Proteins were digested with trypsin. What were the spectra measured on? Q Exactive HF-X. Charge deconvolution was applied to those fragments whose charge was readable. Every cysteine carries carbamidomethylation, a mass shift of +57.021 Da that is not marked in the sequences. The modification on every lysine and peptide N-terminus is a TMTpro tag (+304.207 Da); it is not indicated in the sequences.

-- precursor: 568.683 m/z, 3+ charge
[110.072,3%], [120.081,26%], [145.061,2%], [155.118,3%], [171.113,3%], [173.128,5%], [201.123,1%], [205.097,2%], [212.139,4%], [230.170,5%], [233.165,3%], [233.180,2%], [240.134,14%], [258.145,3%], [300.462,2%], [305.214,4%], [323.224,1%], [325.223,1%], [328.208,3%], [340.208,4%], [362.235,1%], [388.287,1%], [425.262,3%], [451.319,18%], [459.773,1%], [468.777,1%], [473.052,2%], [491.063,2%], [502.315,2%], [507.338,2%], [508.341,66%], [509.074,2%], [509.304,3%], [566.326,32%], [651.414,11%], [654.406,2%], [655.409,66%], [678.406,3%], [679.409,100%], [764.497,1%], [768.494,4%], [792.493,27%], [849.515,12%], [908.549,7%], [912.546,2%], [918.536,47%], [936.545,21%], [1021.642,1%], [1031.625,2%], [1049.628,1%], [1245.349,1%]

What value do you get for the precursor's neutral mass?
A neutral mass of 1703.027 Da follows from (m/z − 1.00728) × 3.

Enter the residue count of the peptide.
It contains 11 residues.

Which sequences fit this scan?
{"GFGLLGSIFGK": "99%"}

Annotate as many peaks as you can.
{"y(1)": 451.319, "y(2)": 508.341, "y(3)": 655.409, "y(3)(2+)": 328.208, "y(4)": 768.494, "y(6)": 912.546, "b(1)": 362.235, "b(2)": 509.304, "b(3)": 566.326, "b(4)": 679.409, "b(5)": 792.493, "b(6)": 849.515, "b(7)": 936.545, "b(8)": 1049.628, "b(7)-18": 918.536, "b(8)-18": 1031.625, "a(4)": 651.414, "a(5)": 764.497, "a(7)": 908.549, "a(8)": 1021.642, "int. GS": 145.061, "int. GL": 171.113, "int. SI-28": 173.128, "int. SI": 201.123, "int. FG": 205.097, "int. LGS-18": 240.134, "int. LGS": 258.145, "immonium F": 120.081, "intact tag": 305.214}

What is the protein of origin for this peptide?
vitamin-K-epoxide reductase (warfarin-sensitive) (VKORC1L1, A0A9F2QXB5), residues 69 to 79.

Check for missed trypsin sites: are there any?
No, none.

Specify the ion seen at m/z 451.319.
m/z 451.319: y(1), the last residue (K), charge 1+.